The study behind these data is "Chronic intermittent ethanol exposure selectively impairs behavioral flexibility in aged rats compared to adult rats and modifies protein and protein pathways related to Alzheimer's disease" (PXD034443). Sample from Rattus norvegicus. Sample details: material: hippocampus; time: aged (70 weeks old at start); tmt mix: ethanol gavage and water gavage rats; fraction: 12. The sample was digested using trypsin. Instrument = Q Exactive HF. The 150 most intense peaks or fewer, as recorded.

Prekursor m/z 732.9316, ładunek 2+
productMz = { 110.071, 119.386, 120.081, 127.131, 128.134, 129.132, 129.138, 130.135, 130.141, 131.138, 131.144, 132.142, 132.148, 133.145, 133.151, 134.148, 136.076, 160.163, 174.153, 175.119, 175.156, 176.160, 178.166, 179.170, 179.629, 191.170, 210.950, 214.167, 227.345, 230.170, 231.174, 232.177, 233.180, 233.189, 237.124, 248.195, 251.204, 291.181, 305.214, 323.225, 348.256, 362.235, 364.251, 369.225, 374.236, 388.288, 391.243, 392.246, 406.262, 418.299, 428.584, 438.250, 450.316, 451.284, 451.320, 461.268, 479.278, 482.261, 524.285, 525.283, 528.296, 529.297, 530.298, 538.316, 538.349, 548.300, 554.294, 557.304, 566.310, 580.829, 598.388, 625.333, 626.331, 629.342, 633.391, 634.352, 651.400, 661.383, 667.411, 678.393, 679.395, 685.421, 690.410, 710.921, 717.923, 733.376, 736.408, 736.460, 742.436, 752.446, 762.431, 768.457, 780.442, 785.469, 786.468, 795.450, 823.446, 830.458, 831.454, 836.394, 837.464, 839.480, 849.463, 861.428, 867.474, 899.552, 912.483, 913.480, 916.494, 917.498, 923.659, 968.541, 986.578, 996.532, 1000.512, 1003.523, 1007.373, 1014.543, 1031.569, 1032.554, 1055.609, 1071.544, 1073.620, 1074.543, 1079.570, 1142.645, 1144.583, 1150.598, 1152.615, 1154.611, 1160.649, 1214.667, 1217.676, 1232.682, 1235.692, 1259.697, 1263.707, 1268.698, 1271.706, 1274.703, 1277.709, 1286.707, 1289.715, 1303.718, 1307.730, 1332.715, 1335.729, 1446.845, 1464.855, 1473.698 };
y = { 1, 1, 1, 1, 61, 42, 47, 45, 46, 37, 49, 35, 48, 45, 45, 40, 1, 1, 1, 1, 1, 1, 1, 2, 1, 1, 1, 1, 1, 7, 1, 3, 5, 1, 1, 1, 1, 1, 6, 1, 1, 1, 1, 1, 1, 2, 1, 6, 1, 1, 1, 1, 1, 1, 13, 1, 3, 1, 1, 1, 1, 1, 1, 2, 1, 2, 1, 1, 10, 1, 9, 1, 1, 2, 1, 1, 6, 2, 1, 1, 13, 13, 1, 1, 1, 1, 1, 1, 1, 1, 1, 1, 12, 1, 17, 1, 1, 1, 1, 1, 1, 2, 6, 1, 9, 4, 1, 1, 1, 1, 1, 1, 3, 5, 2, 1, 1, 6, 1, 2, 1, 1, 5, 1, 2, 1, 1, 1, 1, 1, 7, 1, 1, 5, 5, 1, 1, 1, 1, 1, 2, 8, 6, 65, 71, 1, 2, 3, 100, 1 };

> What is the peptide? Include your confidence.
[TMTpro]-SSSITSFK[TMTpro] (very strong)

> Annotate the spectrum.
120.08 imm F, 127.13 reporter ion, 128.13 reporter ion, 129.13 reporter ion, 129.14 reporter ion, 130.14 reporter ion, 130.14 reporter ion, 131.14 reporter ion, 131.14 reporter ion, 132.14 reporter ion, 132.15 reporter ion, 133.15 reporter ion, 133.15 reporter ion, 134.15 reporter ion, 305.21 tag ion, 364.25 a(1), 392.25 b(1), 451.28 a(2), 451.32 y(1), 461.27 b(2)-H2O, 479.28 b(2), 538.32 a(3), 548.30 b(3)-H2O, 566.31 b(3), 598.39 y(2), 651.40 a(4), 661.38 b(4)-H2O, 667.41 y(3)-H2O, 679.40 b(4), 685.42 y(3), 752.45 a(5), 762.43 b(5)-H2O, 768.46 y(4)-H2O, 780.44 b(5), 786.47 y(4), 839.48 a(6), 849.46 b(6)-H2O, 867.47 b(6), 899.55 y(5), 986.58 y(6), 996.53 b(7)-H2O, 1014.54 b(7), 1055.61 y(7)-H2O, 1073.62 y(7), 1464.86 parent

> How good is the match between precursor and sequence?
m/z (calc) = 732.9313; error = +0.4 ppm.

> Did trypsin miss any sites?
Missed cleavages: none.

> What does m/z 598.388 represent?
Identity of m/z 598.388: y(2) - the last 2 residues (FK), charge 1+.